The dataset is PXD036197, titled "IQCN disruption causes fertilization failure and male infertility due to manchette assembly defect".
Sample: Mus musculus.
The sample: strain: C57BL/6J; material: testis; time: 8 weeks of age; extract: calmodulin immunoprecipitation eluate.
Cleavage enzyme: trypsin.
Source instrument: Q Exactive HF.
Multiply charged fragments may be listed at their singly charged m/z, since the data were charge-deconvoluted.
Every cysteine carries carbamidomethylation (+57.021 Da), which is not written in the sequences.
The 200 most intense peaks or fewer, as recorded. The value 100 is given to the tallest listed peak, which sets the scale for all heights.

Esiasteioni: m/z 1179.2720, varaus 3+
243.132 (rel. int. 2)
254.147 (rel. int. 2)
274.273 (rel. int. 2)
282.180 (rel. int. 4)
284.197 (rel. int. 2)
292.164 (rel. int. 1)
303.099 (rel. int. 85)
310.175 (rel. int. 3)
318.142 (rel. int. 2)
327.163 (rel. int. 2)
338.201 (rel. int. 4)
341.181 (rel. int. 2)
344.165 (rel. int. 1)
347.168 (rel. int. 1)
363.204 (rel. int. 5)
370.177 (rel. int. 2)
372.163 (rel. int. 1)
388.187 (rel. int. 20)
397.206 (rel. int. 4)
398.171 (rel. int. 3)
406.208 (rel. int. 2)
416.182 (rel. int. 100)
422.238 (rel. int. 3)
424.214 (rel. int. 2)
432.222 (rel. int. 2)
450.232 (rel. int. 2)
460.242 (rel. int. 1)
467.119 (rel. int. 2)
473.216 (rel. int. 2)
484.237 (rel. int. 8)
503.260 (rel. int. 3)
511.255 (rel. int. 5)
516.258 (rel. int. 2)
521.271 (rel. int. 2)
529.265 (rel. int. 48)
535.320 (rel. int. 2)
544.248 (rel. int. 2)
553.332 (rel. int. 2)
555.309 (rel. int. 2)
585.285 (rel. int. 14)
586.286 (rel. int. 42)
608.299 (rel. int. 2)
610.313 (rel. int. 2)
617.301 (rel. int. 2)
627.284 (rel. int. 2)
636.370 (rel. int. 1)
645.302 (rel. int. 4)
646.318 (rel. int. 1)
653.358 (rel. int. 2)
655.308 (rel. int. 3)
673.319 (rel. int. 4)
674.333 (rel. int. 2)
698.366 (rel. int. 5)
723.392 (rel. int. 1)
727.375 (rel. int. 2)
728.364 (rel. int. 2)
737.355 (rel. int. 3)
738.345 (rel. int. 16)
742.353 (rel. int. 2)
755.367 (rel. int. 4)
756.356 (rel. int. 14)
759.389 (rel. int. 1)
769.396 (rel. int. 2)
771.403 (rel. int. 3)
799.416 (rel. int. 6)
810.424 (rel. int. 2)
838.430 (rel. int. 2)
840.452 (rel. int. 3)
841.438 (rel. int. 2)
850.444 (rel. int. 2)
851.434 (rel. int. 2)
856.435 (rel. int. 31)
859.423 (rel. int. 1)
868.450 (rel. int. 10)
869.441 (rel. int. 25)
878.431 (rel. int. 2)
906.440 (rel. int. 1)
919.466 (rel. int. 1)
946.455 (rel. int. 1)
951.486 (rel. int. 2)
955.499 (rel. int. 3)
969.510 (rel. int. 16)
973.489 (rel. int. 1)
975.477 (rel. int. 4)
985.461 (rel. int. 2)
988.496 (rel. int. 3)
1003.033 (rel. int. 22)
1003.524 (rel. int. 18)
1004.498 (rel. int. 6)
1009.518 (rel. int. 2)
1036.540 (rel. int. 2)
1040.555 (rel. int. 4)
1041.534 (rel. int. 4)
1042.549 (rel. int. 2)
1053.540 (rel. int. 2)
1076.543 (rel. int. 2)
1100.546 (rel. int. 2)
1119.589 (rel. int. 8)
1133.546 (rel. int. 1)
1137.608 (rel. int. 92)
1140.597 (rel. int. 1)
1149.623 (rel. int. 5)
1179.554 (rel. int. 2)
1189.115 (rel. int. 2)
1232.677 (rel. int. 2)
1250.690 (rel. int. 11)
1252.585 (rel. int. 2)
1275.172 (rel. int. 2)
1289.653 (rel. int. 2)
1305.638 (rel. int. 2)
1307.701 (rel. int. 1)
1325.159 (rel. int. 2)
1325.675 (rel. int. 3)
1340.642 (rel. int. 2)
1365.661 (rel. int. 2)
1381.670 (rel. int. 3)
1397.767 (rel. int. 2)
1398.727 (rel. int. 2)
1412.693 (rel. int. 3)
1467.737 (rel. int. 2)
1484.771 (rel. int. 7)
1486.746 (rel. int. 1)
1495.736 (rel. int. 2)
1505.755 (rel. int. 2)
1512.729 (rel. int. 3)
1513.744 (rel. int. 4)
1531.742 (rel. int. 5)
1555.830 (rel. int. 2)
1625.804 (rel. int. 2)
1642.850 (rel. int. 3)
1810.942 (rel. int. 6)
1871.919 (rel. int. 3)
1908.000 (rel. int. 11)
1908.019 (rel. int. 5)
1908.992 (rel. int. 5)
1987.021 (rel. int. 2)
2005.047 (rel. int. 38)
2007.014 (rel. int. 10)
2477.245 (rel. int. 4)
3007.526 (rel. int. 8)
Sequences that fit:
* [+42.0106]-MELLGSTLTATYAHPPPASASFLPAIGTITSSYK	99%
Cleavages seen: 25 of 33; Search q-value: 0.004; From protein: Tektin-3 (Tekt3, Q6X6Z7); Position in protein: 1-34; Order not fixed by the main ion series: M1-E2, T7-L8, T11-H14, P17-A18, A20-S21, Y33-K34
Ions assigned: 416.182 b3, 1137.608 y11, 303.099 b2, 529.265 b4, 586.286 b5, 2005.047 y20, 856.435 y8, 869.441 b8-H2O, 1003.033 y20^2, 388.187 a3, 969.510 y9, 756.356 b7-H2O, 585.285 y5, 1908.000 y19, 1250.690 y12, 484.237 y4, 1119.589 y11-H2O, 3007.526 y30, 799.416 y7, 1810.942 y18, 698.366 y6, 511.255 b4-H2O, 1908.992 y19+i, 1531.742 b14, 1040.555 y10, 673.319 b6, 397.206 y3, 282.180 internal-LPA, 2477.245 y24, 655.308 b6-H2O, 1642.850 y16, 398.171 b3-H2O, 988.496 b9, 310.175 y2, 1987.021 y20-H2O, 243.132 internal-EL, 1325.159 y26^2, 1232.677 y12-H2O, 450.232 internal-PPPAS, 424.214 internal-PPASA, 284.197 internal-LLG, 838.430 y8-H2O, 1305.638 b12-H2O, 553.332 internal-PAIGTI, 1555.830 y15, 521.271 internal-PPPASA, 1397.767 y13, 327.163 internal-PASA, 1495.736 y30-NH3^2, 372.163 internal-YAH, 292.164 y2-H2O